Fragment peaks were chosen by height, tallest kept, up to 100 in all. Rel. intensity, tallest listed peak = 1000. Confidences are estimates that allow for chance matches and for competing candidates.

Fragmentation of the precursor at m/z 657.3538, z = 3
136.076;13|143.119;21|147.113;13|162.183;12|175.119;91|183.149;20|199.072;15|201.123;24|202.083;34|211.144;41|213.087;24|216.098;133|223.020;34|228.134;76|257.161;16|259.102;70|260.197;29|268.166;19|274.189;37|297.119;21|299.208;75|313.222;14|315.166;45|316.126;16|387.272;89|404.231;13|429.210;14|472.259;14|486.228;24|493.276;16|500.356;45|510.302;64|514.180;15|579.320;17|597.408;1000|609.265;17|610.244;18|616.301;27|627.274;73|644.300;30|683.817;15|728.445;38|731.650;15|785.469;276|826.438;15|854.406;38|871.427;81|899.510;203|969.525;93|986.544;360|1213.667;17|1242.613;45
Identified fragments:
175.119 y1
183.149 internal-PL-CO
199.072 b2-NH3
201.123 internal-LS
202.083 internal-NS
211.144 internal-PL
216.098 b2
228.134 internal-GGI
257.161 y2-NH3
259.102 internal-NSG
274.189 y2
299.208 y5^2
315.166 internal-LSN
316.126 internal-NNS
387.272 y3
500.356 y4
597.408 y5
616.301 a7
627.274 b7-NH3
644.300 b7
728.445 y6
785.469 y7
854.406 b10-NH3
871.427 b10
899.510 y8
969.525 y9-NH3
986.544 y9
1213.667 y12
1242.613 b14
Rank 1: TNNSGGILGGLSNGMPLIVR, very high, 99%
Chemical formula: C83H144N26O27S; Bonds covered: 13 of 19; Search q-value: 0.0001; Protein: Chorismate synthase (aroC, A0A060HMH8); Location: 280-299; Species: Nitrososphaera viennensis; Observed mass: 1969.040 Da; Stretches of unproven order: T1-N2, N3-I7

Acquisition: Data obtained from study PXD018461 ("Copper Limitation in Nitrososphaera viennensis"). Sample from Nitrososphaera viennensis EN76. Sample details: strain: EN76; material: cells; treatment: copper limitation (TETA chelator); time: 13 days; extract: TRIzol protein extract. Enzyme: trypsin. Measured on Q Exactive Plus. Peaks come from MaxQuant's processed lists, in which most multiply charged fragments are given as 1+.